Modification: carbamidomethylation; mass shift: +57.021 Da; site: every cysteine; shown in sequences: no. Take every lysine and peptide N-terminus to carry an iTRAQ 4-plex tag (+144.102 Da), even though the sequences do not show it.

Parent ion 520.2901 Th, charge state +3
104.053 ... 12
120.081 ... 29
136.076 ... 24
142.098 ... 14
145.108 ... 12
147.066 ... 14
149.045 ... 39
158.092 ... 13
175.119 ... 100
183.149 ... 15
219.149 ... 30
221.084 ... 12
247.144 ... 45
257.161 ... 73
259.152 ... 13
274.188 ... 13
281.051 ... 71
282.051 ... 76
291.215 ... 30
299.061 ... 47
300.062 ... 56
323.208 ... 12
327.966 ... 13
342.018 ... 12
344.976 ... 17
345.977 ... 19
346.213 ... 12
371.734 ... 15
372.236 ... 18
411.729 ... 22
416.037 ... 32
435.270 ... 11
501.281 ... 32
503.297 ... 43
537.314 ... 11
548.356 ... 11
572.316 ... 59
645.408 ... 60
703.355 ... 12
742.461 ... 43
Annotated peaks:
  175.119 y1 +R
  435.270 y3 +FL
  548.356 y4 +L
  645.408 y5 +P
  323.208 y5²⁺
  742.461 y6 +P
  371.734 y6²⁺
  259.152 b1 +N
  372.236 b2 +L
  501.281 b3 +E
  572.316 b4 +A
  703.355 b5 +M
  158.092 y1-NH3
  104.053 immonium M
  120.081 immonium F
  145.108 whole tag
First choice: NLEAMNPPLFLR
Assignment confidence: secure
Close rivals: none
PTMs: only the fixed ones
Chemical formula: C68[13C]3H115N18[15N]O18S
Precursor error: +1.6 ppm
Explained intensity: 38%
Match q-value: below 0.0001
Taxon: Mus musculus
Residues the ladder does not order: F10-L11

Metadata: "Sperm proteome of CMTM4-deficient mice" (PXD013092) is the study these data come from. This sample is of Mus musculus origin. Sample details: material: sperm; itraq mix: Cmtm4 knockout and wild type. enzyme=trypsin. The measurements were made on Q Exactive.